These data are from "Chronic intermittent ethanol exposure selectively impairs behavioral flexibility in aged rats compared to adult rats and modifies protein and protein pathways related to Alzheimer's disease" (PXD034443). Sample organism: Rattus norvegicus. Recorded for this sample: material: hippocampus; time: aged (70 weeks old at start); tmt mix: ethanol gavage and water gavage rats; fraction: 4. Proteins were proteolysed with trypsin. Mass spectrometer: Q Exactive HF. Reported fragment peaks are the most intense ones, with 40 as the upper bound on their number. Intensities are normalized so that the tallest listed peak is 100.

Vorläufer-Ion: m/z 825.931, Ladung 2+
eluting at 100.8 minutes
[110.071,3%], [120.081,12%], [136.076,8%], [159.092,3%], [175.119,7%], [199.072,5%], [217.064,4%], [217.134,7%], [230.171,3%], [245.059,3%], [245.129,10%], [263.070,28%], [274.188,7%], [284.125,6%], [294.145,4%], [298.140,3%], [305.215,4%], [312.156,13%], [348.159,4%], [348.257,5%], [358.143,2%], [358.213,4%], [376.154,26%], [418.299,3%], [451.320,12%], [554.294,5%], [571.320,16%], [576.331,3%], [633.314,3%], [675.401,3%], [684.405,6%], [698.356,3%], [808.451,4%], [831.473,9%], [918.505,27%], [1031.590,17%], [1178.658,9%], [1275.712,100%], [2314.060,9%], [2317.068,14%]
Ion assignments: y11 at 1275.712, b2 at 263.070, y8 at 918.505, b3 at 376.154, y9 at 1031.590, y5 at 571.320, b3-CH4SO at 312.156, imm F at 120.081, int(PF) at 245.129, y7 at 831.473, y10 at 1178.658, y1 at 175.119, int(PF-CO) at 217.134, y2 at 274.188, y6 at 684.405, b2-CH4SO at 199.072, y5-NH3 at 554.294, a3 at 348.159, int(IPF) at 358.213, int(PAE) at 298.140, b2-H2O at 245.059, b3-H2O at 358.143
Suggested sequence: M[Oxidation]DIPFLSFLPAEVR
Confidence: 99%
Formula: C77H119N17O21S | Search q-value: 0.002 | Protein match: NADH dehydrogenase [ubiquinone] 1 alpha subcomplex subunit 13 (Yjefn3, A0ABK0LD16) | Protein positions: 242-255 | Species: Rattus norvegicus | Neutral mass: 1649.847 Da